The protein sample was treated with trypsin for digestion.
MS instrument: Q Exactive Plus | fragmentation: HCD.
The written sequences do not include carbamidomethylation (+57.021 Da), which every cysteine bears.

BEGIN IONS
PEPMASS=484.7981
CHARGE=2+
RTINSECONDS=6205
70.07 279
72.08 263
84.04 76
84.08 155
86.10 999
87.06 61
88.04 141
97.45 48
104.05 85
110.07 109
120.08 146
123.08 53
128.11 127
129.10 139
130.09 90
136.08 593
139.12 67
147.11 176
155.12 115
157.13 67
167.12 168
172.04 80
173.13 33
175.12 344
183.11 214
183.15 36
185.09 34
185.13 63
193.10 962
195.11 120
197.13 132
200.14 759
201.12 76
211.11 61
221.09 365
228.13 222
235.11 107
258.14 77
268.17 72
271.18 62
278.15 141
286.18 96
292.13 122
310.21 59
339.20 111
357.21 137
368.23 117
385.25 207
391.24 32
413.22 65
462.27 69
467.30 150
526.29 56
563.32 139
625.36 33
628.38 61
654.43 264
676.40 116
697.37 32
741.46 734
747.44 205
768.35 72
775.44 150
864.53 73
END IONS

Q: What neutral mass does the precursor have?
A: Taking the proton mass 1.00728 off the m/z and then multiplying by 2 gives 967.582 Da.

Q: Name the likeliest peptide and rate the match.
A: NLSGLVPIR (good, 95%)

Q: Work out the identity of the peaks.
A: {"86.10": "imm. L/I", "200.14": "a2", "741.46": "y7", "175.12": "y1", "70.07": "imm. P", "654.43": "y6", "72.08": "imm. V", "228.13": "b2", "183.11": "int(LS-H2O)", "385.25": "y3", "467.30": "y4-NH3", "357.21": "int(SGLV)", "197.13": "int(VP)", "368.23": "y3-NH3", "258.14": "int(LSG)", "201.12": "int(LS)", "271.18": "y2-NH3", "211.11": "b2-NH3", "87.06": "a1", "310.21": "int(LVP)", "173.13": "int(LS-CO)"}
Another precursor seems to contribute: GYALTAIMK, 2+, precursor 484.27. Ions: y1 147.11, b2 221.09, y2 278.15, b3 292.13, y3 391.24, y5 563.32, y6 676.40, y7 747.44